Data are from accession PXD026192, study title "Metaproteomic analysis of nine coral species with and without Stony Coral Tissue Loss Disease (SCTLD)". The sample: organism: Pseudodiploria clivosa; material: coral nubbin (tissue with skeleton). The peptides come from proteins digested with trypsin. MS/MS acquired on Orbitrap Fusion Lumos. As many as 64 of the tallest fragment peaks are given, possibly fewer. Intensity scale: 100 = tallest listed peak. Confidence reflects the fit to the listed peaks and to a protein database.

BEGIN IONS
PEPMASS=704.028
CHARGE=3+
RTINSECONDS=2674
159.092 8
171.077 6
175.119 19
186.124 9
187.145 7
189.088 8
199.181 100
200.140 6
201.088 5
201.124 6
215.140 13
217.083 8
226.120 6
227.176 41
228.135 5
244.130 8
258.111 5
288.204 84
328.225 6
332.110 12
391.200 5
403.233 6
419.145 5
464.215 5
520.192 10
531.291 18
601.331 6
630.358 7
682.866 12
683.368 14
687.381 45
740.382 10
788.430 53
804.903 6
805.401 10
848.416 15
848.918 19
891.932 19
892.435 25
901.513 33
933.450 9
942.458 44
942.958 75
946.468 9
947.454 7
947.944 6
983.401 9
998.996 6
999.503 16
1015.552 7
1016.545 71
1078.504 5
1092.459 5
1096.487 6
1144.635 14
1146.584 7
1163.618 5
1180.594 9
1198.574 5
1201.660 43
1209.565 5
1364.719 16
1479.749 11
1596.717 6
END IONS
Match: LLTSSEDYGKDLTGVQN[Deamidated]LR
Confidence in the match: 99%
Mods: deamidation on N17
Molecular formula: C90H148N24O34
Calculated mass: 2109.0590 Da
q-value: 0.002
Matched peaks:
TS-18 internal 171.077
y1 175.119
GK internal 186.124
LT-28 internal 187.145
TS internal 189.088
a2 199.181
VQ-28 internal 200.140
LT internal 215.140
SE internal 217.083
b2 227.176
VQ internal 228.135
KD internal 244.130
y2 288.204
b3 328.225
SED internal 332.110
y3 403.233
SSED internal 419.145
DYGK internal 464.215
y4 531.291
y11^2 601.331
y5 630.358
y12^2 682.866
y12^2 13C 683.368
y6 687.381
y13^2 740.382
y7 788.430
y14^2 804.903
y14^2 13C 805.401
y15^2 848.416
y15^2 13C 848.918
y16^2 891.932
y16^2 13C 892.435
y8 901.513
y17-18^2 933.450
y17^2 942.458
y17^2 13C 942.958
y18^2 998.996
y9 1016.545
y10 1144.635
y11 1201.660
b11 1209.565
y12 1364.719
y13 1479.749